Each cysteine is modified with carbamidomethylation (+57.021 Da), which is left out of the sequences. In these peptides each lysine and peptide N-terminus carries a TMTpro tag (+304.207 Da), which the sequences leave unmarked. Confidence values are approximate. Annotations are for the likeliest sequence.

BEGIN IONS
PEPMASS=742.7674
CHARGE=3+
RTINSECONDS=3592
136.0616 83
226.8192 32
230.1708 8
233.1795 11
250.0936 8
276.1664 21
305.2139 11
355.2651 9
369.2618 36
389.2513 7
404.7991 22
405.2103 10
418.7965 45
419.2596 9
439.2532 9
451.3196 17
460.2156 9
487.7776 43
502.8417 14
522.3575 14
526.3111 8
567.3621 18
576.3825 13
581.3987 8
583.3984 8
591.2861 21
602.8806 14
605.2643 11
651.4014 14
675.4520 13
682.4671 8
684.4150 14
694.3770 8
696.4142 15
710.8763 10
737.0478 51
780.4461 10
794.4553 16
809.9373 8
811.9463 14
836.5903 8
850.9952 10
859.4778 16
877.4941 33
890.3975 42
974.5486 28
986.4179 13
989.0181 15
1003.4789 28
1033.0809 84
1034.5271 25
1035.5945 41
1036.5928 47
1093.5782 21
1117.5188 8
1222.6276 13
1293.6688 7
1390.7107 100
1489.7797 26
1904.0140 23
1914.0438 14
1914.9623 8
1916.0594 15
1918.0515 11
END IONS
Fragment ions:
1390.71	y12
418.80	b2^2
369.26	b1^2
1489.78	y13
1093.58	y9
567.36	b5^2
794.46	b9^2
859.48	y7
696.41	y6
502.84	b4^2
602.88	b6^2
684.42	b7^2
1222.63	y10
305.21	whole tag
851.00	b10^2
526.31	y4
836.59	b2
389.25	y3
1293.67	y11
Plausible peptides:
1. KVPAEAYYGIHTLR | 99%
Calculated monoisotopic mass: 2225.2818 Da
Precursor mass error: -0.6 ppm
Matched intensity: 30%
Backbone bonds with an ion: 11 of 13
Protein match: Aspartate ammonia-lyase (aspA, Q6MJC4)
Residues: 19-32
Species: Bdellovibrio bacteriovorus
Neutral mass: 2225.280 Da

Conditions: This sample is of Bdellovibrio bacteriovorus HD100 origin. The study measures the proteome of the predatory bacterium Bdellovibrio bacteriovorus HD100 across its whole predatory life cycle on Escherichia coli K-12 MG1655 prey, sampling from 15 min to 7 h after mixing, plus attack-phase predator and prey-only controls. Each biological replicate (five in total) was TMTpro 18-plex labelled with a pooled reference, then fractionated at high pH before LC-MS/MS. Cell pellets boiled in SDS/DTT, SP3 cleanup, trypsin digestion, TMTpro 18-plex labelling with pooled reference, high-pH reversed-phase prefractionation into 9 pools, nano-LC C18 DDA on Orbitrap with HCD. Sample details: strain: HD100 and K-12 MG1655; material: cell pellet; genotype: wild type; medium: Ca/HEPES buffer. Digestion of the proteins employed trypsin. Acquisition instrument: Orbitrap Fusion Lumos.